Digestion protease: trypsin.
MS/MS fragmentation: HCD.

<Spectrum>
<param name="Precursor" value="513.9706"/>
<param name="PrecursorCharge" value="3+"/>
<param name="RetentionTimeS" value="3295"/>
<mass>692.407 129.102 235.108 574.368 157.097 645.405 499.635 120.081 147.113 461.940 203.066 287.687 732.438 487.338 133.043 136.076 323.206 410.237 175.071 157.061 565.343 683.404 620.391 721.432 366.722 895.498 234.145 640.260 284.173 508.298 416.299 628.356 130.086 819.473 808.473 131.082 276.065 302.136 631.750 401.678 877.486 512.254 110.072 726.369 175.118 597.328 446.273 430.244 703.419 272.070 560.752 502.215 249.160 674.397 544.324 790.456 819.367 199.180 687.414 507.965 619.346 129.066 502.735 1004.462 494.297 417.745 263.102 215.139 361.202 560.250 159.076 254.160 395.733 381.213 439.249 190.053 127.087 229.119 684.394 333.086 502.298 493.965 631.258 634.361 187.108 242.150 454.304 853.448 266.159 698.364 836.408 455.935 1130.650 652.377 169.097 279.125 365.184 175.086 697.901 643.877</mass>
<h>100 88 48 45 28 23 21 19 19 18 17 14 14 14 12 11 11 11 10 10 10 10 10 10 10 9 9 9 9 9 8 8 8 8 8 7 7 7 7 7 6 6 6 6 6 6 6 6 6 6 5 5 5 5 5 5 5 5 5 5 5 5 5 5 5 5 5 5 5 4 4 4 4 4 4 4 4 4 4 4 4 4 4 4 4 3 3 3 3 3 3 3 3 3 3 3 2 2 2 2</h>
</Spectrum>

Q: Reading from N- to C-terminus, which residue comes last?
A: Lysine, written K.

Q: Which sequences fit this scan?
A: (+43.01)-LPRPLTSSASAIRK 99%

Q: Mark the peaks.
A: y1 at 147.113, y3 at 416.299, y4 at 487.338, y5 at 574.368, y5 2+ at 287.687, y6 at 645.405, y6 2+ at 323.206, y7 at 732.438, y7 2+ at 366.722, y8 at 819.473, y8 2+ at 410.237, y11 at 1130.650, y12 2+ at 643.877, y13 2+ at 692.407, y13 3+ at 461.940, b1 at 157.097, b4 2+ at 254.160, b5 at 620.391, b6 at 721.432, b7 at 808.473, b8 at 895.498, b12 2+ at 619.346, y1-NH3 at 130.086, y13-H2O 2+ at 683.404, b6-H2O at 703.419, b7-H2O at 790.456, b7-H2O 2+ at 395.733, b8-H2O at 877.486, b8-H2O 2+ at 439.249, a1 at 129.102, parent-H2O 3+ at 507.965, parent-NH3 3+ at 508.298, internal-SA-CO at 131.082, internal-SS-H2O at 157.061, internal-SA at 159.076, internal-SS at 175.071, internal-LT at 215.139, internal-PRPLT at 565.343, internal-PRPLTS at 652.377